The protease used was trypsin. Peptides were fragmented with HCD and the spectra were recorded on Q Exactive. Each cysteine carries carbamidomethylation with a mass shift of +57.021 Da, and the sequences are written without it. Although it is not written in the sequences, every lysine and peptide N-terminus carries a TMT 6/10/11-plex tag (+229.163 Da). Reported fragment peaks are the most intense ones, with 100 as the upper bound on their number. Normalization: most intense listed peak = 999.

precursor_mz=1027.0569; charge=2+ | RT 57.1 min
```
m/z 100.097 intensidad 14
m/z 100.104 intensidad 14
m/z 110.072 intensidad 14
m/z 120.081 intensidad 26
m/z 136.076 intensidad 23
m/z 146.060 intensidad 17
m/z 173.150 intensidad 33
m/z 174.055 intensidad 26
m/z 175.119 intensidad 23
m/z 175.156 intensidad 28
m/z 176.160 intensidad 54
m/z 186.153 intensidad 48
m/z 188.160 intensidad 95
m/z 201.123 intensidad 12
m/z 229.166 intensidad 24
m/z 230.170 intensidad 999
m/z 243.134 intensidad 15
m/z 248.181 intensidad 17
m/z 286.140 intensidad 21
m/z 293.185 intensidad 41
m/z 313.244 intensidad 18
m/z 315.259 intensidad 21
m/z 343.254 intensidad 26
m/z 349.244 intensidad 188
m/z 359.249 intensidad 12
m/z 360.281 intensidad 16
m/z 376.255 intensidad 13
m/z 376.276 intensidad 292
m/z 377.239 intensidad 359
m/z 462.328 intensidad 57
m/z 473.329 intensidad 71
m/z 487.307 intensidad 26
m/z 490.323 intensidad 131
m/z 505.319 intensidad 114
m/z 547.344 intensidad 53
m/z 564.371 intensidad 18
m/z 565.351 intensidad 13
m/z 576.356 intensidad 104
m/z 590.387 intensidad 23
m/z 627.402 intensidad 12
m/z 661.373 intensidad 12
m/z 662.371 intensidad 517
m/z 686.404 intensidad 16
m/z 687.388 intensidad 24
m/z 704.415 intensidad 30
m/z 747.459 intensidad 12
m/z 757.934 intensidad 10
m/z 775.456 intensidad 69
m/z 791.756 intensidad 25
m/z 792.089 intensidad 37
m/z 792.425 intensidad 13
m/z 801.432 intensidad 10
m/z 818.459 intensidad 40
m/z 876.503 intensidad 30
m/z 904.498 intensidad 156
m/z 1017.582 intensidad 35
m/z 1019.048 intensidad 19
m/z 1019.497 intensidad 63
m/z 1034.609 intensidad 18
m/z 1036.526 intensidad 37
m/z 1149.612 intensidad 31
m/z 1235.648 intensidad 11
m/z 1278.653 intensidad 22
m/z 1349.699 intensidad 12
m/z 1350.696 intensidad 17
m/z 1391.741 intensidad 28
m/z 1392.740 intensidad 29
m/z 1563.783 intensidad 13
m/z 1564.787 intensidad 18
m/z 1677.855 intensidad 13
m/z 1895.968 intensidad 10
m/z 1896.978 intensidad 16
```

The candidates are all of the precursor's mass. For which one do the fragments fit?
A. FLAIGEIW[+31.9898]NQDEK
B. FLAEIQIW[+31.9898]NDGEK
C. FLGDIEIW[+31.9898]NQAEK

Answer C: FLGDIEIW[+31.9898]NQAEK. Matched b and y fragment ions: 6 for A, 6 for B and 19 for C.

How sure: probable
Fragment annotation: immonium F at 120.081, intact tag at 230.170, internal-IE at 243.134, internal-LGD at 286.140, a(1) at 349.244, y(1)-17 at 359.249, y(1) at 376.276, b(1) at 377.239, a(2) at 462.328, y(2)-18 at 487.307, b(2) at 490.323, y(2) at 505.319, b(3) at 547.344, y(3) at 576.356, b(4) at 662.371, y(4)-18 at 686.404, y(4)-17 at 687.388, y(4) at 704.415, a(5) at 747.459, b(5) at 775.456, y(5)-17 at 801.432, y(5) at 818.459, a(6) at 876.503, b(6) at 904.498, b(7) at 1017.582, y(6)-17 at 1019.497, y(6) at 1036.526, y(7) at 1149.612, b(8) at 1235.648, y(8) at 1278.653, b(9) at 1349.699, b(9) M+1 at 1350.696, y(9) at 1391.741, y(9) M+1 at 1392.740, y(11) at 1563.783, y(11) M+1 at 1564.787